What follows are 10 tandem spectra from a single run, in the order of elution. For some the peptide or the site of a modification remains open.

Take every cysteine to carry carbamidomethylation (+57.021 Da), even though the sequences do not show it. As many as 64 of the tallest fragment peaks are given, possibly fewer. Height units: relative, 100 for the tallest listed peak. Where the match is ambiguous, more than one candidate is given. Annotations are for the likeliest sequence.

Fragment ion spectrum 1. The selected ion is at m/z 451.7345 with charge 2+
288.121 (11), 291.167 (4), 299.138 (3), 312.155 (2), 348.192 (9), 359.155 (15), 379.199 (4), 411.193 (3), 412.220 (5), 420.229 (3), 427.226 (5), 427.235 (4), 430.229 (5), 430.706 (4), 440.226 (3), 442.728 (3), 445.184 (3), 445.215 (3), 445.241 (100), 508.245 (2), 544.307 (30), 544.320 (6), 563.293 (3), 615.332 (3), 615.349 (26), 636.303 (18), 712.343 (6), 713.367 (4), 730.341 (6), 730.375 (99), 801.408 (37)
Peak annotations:
ion	m/z
y3 +GSK	291.167
y4 +G	348.192
y5 +P	445.241
y6 +V	544.307
y7 +A	615.349
y8 +D	730.375
y9 +A	801.408
b3 +TAD	288.121
b4 +A	359.155
y5-H2O	427.226
precursor-H2O 2+	442.728
int. PGGS	299.138
Likeliest peptide: TADAVPGGSK 0.99

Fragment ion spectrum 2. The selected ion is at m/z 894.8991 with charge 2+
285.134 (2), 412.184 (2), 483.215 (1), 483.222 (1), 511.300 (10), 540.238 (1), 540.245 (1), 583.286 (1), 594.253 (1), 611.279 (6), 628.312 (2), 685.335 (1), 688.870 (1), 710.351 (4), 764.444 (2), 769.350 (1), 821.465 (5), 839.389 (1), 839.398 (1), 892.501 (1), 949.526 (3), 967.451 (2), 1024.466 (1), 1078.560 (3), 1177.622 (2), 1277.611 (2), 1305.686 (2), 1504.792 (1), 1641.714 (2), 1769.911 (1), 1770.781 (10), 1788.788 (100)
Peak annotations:
ion	m/z
y7	769.350
y15	1641.714
b2 +FH	285.134
b5 +TEL	628.312
b6 +G	685.335
precursor	1788.788
Likeliest peptide: FHTELGYGDGYGSTER 0.90

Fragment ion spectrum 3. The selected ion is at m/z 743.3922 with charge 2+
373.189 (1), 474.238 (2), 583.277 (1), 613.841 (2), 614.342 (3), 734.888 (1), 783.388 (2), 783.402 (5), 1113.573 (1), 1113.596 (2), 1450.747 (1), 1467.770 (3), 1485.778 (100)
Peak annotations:
ion	m/z
y5	583.277
y7 +TV	783.402
y10 +TTK	1113.596
y11 2+ +L	613.841
b3 +CVL	373.189
b4 +T	474.238
precursor-NH3 2+	734.888
precursor	1485.778
Likeliest peptide: CVLTTKTVSSSFR 0.90

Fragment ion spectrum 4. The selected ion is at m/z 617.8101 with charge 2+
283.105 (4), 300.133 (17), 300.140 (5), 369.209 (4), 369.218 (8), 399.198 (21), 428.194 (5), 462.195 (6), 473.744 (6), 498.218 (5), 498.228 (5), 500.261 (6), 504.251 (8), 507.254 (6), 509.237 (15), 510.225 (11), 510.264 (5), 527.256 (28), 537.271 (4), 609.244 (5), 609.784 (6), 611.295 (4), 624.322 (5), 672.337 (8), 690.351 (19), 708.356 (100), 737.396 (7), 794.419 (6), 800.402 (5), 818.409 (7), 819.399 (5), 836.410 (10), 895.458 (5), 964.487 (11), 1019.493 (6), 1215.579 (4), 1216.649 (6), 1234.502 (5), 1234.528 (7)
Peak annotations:
ion	m/z
y5	498.218
y6 +L	611.295
y7 +P	708.356
y8 +Q	836.410
b3 +NGQ	300.133
b4 +V	399.198
b5 +Q	527.256
b6 +P	624.322
b7 +L	737.396
b8 +G	794.419
b9 +T	895.458
y7-H2O	690.351
y8-H2O	818.409
y8-NH3	819.399
b3-NH3	283.105
b5-H2O	509.237
b5-NH3	510.225
b10-H2O	964.487
Likeliest peptide: NGQVQPLGTSSF 0.99

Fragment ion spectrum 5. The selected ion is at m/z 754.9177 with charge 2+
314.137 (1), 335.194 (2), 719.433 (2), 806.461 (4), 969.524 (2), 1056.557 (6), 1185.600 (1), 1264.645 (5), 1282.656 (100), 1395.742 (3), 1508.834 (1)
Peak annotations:
ion	m/z
y3 +TSK	335.194
y7	719.433
y8 +S	806.461
y9 +Y	969.524
y10 +S	1056.557
y11 +E	1185.600
y12 +P	1282.656
y13 +L	1395.742
y12-H2O	1264.645
int. PES	314.137
Likeliest peptide: LLPESYSGTLITSK 0.99

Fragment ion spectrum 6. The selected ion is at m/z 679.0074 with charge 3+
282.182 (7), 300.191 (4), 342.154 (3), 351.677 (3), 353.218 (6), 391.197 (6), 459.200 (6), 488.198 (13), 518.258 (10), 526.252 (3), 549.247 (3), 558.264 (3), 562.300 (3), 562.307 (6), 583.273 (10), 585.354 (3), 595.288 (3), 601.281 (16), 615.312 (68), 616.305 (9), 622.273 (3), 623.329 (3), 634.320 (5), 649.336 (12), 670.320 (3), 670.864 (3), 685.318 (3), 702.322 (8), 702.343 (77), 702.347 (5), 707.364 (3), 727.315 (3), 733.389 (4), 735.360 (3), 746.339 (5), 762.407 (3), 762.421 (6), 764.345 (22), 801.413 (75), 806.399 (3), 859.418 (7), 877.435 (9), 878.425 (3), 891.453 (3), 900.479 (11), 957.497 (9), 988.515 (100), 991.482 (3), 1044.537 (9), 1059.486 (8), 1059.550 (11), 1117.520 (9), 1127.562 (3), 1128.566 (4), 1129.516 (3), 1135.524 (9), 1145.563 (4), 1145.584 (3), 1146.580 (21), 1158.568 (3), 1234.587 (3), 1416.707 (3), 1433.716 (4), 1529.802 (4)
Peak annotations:
ion	m/z
y4	518.258
y5 +P	615.312
y6 +S	702.343
y6 2+	351.677
y7 +V	801.413
y8 +V	900.479
y9 +G	957.497
y10 +S	1044.537
y11 +N	1158.568
b5	488.198
b6 +I	601.281
b7 +Y	764.345
b8 +I	877.435
b9 +N	991.482
b11 +SG	1135.524
b12 +V	1234.587
y6-NH3	685.318
y13-H2O	1416.707
y14-H2O	1529.802
b6-H2O	583.273
b7-H2O	746.339
b8-H2O	859.418
b11-H2O	1117.520
int. YIN	391.197
Likeliest peptide: AATDEIYINSGVVSPDEVR 0.99
Likely also present: IVSAPELSGVQMK [z=2] - b3 300.191, y5 562.300, y6 649.336, y7 762.421, y9 988.515, y10 1059.550, y11 1146.580

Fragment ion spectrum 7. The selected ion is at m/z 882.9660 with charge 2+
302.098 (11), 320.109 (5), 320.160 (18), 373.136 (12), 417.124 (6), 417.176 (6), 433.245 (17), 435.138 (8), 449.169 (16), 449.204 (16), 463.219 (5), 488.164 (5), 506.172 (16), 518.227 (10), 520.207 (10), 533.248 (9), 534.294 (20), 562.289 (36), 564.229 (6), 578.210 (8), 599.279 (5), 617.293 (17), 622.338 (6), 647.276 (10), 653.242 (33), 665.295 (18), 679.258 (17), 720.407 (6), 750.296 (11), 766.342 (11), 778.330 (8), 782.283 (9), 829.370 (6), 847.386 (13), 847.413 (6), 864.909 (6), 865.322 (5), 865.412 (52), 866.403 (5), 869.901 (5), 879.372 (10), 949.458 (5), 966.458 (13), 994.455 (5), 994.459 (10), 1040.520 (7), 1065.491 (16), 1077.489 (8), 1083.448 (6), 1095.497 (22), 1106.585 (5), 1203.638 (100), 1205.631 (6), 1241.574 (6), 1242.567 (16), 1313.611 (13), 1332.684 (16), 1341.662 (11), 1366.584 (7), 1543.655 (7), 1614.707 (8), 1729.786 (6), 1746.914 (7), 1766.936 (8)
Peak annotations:
ion	m/z
y6	720.407
y10	1106.585
y11 +P	1203.638
y12 +E	1332.684
b3 +GYV	320.160
b4 +L	433.245
b5 +E	562.289
a5	534.294
Likeliest peptide: GYVLEPGESLVIEGFR 0.90

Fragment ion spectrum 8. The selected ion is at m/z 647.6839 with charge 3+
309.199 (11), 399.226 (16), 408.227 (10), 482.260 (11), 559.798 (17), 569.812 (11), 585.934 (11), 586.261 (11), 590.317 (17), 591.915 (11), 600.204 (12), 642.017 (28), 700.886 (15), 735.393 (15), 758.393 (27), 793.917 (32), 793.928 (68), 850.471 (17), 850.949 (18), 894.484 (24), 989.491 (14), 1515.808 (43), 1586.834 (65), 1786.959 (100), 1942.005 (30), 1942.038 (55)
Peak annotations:
ion	m/z
y5	590.317
y10	989.491
y14 2+	700.886
y15 +D	1515.808
y15 2+	758.393
y16 +A	1586.834
y16 2+	793.928
y17 2+ +L	850.471
y18 +S	1786.959
b12 2+	569.812
b5-H2O	408.227
b8-H2O	735.393
precursor-NH3 3+	642.017
int. ADLV	399.226
Likeliest peptide: GPSLADLVAKADAAANDTLK 0.90

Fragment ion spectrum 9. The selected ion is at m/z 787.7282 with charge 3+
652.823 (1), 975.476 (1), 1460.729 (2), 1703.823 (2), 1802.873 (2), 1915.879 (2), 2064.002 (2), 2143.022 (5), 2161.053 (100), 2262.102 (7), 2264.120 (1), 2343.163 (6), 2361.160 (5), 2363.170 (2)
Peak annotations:
ion	m/z
y11 2+	652.823
y13 +GV	1460.729
y15 +QD	1703.823
y16 +V	1802.873
y17 2+ +F	975.476
y18 +N	2064.002
y19 +P	2161.053
y20 +T	2262.102
y19-H2O	2143.022
precursor	2361.160
Likeliest peptide: VTPNFVQDGVHNFFNNLGDVK 0.45 or VTPNFVQDGVHNFFNNIGDVK 0.45

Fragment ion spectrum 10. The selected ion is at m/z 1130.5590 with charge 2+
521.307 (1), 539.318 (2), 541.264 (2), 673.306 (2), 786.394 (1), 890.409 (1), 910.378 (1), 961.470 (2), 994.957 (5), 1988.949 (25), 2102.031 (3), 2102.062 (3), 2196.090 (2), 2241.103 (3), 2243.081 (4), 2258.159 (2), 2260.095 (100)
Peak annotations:
ion	m/z
y5	541.264
y19	1988.949
y19 2+	994.957
y20 +L	2102.031
b6	539.318
b10	961.470
b6-H2O	521.307
precursor	2260.095
Likeliest peptide: GTLPLGGM[Oxidation]FAGDTLQIMGSYSK 0.50 or GTLPLGGMFAGDTLQIM[Oxidation]GSYSK 0.10

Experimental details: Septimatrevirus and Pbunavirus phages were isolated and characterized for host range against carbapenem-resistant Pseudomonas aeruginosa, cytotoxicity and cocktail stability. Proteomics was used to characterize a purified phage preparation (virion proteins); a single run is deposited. Proteolysis was carried out with trypsin. Spectra were acquired on timsTOF HT.